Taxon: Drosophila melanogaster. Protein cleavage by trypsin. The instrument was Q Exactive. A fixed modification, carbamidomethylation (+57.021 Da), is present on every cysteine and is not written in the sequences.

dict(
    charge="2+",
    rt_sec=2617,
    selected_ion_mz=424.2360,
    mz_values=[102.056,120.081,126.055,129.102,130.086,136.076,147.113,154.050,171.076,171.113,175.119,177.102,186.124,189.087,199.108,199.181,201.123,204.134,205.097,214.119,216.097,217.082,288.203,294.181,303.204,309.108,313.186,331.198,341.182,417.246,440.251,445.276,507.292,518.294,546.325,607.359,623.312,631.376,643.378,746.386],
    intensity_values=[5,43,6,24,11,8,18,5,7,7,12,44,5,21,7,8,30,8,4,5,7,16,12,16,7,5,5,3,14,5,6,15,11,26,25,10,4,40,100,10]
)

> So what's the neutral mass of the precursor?
Multiplying (m/z − 1.00728) by 2 gives a neutral mass of 846.457 Da.

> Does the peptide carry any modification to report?
None to report.

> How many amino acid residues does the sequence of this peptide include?
A total of 9 residues.

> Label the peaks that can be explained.
y7 (643.378); a2 (177.102); immonium F (120.081); y6 (546.325); y1-H2O (129.102); y1 (147.113); y5 (445.276); internal PTAA (341.182); y1-NH3 (130.086); y2 (204.134); internal PT (199.108); y3 (303.204); internal AV (171.113); internal PTAAV (440.251); y7-H2O 2+ (313.186); y2-H2O (186.124); b2 (205.097)

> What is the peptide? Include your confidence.
GFPTAAVGK (confidence 0.99)

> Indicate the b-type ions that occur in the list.
b2.

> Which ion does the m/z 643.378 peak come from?
m/z 643.378 corresponds to y7, i.e. the last 7 residues (PTAAVGK), charge 1+.